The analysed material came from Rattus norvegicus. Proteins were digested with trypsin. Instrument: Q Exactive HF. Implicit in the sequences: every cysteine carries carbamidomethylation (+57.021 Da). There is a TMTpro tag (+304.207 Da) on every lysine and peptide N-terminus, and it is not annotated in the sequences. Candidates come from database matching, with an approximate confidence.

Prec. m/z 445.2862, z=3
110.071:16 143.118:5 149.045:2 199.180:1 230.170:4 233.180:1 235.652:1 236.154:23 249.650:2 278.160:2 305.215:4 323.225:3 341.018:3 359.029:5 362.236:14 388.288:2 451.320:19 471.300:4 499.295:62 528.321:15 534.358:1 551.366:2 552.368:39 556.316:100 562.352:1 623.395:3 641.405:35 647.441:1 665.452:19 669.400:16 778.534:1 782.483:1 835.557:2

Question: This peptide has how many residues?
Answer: 7 residues in total.

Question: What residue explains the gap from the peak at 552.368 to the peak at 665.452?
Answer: Gap of 113.084 observed, consistent with residue mass 113.084 for leucine or isoleucine (L/I).

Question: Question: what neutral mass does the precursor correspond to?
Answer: Subtract 1.00728 from the m/z and multiply the result by 3: 1332.837 Da.

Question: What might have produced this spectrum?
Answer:
  GHGIITK, probability 99%

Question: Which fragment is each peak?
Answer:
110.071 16 imm. H
143.118 5 ?
149.045 2 ?
199.180 1 ?
230.170 4 ?
233.180 1 ?
235.652 1 ?
236.154 23 ?
249.650 2 ?
278.160 2 ?
305.215 4 tag ion
323.225 3 ?
341.018 3 ?
359.029 5 ?
362.236 14 b1
388.288 2 ?
451.320 19 y1
471.300 4 a2
499.295 62 b2
528.321 15 a3
534.358 1 y2-H2O
551.366 2 ?
552.368 39 y2
556.316 100 b3
562.352 1 ?
623.395 3 ?
641.405 35 a4
647.441 1 y3-H2O
665.452 19 y3
669.400 16 b4
778.534 1 y4
782.483 1 b5
835.557 2 y5

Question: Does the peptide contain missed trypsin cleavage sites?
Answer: It has none.

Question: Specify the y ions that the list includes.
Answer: y1, y2, y3, y4 and y5.

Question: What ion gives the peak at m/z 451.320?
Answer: Ion: y1. m/z: 451.320. Corresponds to the last residue (K), charge 1+.